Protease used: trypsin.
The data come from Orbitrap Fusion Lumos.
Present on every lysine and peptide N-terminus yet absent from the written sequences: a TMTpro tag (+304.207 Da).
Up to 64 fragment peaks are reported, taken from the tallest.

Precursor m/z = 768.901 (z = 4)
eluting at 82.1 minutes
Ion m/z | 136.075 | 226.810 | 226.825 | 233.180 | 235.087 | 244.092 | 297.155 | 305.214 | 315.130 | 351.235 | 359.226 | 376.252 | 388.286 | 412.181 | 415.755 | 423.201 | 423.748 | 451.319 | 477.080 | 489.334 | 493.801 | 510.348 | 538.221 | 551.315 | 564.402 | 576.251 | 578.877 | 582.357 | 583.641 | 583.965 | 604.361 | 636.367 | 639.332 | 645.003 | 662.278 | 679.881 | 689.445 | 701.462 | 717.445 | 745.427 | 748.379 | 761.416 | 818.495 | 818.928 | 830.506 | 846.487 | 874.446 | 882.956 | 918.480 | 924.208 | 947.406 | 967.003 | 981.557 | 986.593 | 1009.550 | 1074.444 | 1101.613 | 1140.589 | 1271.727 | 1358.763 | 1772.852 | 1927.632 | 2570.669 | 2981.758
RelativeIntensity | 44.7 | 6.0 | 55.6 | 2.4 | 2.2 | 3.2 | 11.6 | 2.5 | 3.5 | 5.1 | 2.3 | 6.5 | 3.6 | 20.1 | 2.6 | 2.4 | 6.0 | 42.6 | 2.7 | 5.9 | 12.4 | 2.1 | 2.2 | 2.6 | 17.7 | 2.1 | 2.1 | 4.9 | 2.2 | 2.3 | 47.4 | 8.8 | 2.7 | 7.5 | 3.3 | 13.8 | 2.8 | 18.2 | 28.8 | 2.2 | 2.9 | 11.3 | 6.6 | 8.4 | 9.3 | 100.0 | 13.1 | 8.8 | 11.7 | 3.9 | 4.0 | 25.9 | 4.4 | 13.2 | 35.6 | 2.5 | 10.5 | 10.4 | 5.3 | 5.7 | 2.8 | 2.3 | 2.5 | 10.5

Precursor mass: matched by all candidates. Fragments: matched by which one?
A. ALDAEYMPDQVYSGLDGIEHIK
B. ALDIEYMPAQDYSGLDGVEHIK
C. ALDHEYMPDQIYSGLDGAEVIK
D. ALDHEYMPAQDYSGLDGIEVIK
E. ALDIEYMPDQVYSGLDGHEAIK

(B)
b and y ions matched: 9 for A, 27 for B, 5 for C, 5 for D and 12 for E.

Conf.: almost certain, 99%
Assigned peaks: 451.32 (y(1) +K), 564.40 (y(2) +I), 701.46 (y(3) +H), 351.24 (y(3)++), 830.51 (y(4) +E), 415.76 (y(4)++), 986.59 (y(6) +GV), 493.80 (y(6)++), 1101.61 (y(7) +D), 551.32 (y(7)++), 1271.73 (y(9) +GL), 636.37 (y(9)++), 1358.76 (y(10) +S), 679.88 (y(10)++), 761.42 (y(11)++ +Y), 818.93 (y(12)++ +D), 882.96 (y(13)++ +Q), 918.48 (y(14)++ +A), 967.00 (y(15)++ +P), 645.00 (y(15)+++), 376.25 (b(1) +A), 489.33 (b(2) +L), 604.36 (b(3) +D), 717.45 (b(4) +I), 846.49 (b(5) +E), 1009.55 (b(6) +Y), 1140.59 (b(7) +M), 874.45 (y(13)-NH3++), 818.50 (a(5)), 981.56 (a(6)), 244.09 (internal QD), 297.16 (internal PAQ), 315.13 (internal AQD), 412.18 (internal PAQD), 423.20 (internal GVEH), 662.28 (internal PAQDYS), 136.08 (immonium Y), 305.21 (intact tag)